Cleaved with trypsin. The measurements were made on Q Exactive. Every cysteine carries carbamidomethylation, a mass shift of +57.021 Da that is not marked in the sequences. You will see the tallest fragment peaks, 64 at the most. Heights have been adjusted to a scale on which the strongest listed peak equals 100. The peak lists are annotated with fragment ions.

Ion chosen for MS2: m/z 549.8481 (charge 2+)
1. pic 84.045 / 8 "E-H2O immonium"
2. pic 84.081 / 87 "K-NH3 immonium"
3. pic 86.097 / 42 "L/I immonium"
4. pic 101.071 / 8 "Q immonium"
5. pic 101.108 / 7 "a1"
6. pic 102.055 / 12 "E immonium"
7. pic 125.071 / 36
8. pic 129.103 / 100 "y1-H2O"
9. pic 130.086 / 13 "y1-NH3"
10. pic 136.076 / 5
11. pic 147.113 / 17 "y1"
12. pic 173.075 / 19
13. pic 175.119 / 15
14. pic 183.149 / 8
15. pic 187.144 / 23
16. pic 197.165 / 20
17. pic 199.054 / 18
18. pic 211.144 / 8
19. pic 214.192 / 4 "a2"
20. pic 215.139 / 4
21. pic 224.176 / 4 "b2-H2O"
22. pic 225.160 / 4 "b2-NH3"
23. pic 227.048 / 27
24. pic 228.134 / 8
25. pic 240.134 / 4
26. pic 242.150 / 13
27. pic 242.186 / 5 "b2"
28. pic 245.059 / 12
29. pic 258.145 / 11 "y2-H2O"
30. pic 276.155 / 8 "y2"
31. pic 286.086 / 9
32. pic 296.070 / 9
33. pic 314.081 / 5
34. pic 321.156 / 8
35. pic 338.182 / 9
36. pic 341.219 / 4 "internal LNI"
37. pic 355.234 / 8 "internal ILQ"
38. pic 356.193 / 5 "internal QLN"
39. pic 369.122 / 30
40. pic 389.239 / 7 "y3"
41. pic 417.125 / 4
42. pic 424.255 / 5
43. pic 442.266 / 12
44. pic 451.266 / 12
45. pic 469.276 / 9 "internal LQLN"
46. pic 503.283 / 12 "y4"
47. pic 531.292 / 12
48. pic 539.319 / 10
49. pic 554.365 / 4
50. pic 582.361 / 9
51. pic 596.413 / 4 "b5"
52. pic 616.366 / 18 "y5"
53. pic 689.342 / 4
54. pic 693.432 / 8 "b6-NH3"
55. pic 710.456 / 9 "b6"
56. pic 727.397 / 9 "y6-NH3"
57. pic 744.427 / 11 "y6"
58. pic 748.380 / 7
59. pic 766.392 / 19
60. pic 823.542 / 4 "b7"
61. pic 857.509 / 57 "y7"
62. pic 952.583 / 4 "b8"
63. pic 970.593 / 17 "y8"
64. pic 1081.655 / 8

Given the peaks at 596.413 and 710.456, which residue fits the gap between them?
Delta = 114.043; match: asparagine (N) (residue mass 114.043).

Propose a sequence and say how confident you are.
KILQLNIEK
Probability: 99%

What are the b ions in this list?
b2, b5, b6, b7 and b8.